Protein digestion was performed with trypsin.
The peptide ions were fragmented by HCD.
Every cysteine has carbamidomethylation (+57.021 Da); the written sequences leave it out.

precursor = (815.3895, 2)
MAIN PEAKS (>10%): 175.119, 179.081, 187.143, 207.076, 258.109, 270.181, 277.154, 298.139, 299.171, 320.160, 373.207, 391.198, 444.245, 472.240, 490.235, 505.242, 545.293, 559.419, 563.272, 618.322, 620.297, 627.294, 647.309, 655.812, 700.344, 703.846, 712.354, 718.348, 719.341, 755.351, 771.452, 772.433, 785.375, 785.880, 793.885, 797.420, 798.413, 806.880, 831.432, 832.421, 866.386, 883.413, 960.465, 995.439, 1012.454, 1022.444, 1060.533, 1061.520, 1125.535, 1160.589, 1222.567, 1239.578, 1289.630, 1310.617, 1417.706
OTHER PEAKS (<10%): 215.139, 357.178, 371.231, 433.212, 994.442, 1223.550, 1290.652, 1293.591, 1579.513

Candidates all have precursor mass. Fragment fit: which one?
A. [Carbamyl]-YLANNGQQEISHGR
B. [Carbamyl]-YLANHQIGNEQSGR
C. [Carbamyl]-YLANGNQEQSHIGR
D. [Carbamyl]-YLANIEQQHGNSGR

The answer is D, [Carbamyl]-YLANIEQQHGNSGR. Count of matched b and y ions: 12 for A, 12 for B, 12 for C and 19 for D.

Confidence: 99%
Fragment matches: 175.119 y1 +R; 433.212 y4 +NSG; 490.235 y5 +G; 627.294 y6 +H; 755.351 y7 +Q; 883.413 y8 +Q; 1012.454 y9 +E; 1125.535 y10 +I; 563.272 y10++; 1239.578 y11 +N; 620.297 y11++; 1310.617 y12 +A; 655.812 y12++; 712.354 y13++ +L; 207.076 b1 +[Carbamyl]-Y; 320.160 b2 +L; 391.198 b3 +A; 505.242 b4 +N; 618.322 b5 +I; 866.386 y8-NH3; 994.442 y9-H2O; 995.439 y9-NH3; 1222.567 y11-NH3; 703.846 y13-NH3++; 1293.591 b11-H2O; 647.309 b11-H2O++; 179.081 a1; 806.880 parent-NH3++; 258.109 int(EQ); 299.171 int(LAN); 357.178 int(NIE)